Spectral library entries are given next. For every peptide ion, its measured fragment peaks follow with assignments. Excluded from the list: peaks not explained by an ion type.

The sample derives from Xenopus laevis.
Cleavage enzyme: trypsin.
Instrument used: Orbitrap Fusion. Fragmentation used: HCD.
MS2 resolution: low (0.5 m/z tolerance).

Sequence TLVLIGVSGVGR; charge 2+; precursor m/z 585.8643
175.1	34	y1
187.0	68	a2
215.1	62	b2
314.2	50	b3
458.1	23	y5-NH3
475.2	16	y5
631.3	100	y7
632.3	24	y7+i
744.4	36	y8
745.3	19	y8+i
857.4	47	y9
858.4	29	y9+i
956.5	43	y10
957.5	24	y10+i
Probability: 0.99